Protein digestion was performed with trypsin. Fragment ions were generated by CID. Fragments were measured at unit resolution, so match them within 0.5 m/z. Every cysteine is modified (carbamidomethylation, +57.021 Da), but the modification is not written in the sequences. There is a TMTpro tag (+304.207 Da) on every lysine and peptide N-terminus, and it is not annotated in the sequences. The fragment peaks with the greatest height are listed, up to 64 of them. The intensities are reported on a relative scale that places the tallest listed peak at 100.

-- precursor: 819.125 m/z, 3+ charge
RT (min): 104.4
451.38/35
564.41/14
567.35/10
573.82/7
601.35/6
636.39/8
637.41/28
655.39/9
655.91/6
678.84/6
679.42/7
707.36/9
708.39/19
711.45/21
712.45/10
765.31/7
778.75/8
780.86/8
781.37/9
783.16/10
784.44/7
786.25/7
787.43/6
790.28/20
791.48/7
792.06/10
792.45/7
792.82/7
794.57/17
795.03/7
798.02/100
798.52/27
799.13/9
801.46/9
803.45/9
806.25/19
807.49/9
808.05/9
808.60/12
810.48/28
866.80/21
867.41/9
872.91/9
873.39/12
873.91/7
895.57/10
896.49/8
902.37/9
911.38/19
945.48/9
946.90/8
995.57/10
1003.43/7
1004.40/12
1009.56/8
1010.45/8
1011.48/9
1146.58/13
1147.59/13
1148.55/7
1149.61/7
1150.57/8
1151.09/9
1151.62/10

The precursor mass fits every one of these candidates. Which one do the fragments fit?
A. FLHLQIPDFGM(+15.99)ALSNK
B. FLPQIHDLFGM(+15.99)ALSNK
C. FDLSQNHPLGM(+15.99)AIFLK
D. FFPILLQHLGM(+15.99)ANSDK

Best fit: C
The b and y ions that match come to 6 for A, 7 for B, 16 for C and 5 for D.

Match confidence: confident
Fragment assignments: 451.38 (y1); 711.45 (y3); 564.41 (y2); 1146.58 (b7); 895.57 (y5); 567.35 (b2); 712.45 (y3 13C); 781.37 (b11^2+ or y11^2+); 707.36 (b10^2+); 655.39 (y9^2+); 872.91 (b13^2+); 1009.56 (b6); 573.82 (b7^2+); 678.84 (b9^2+)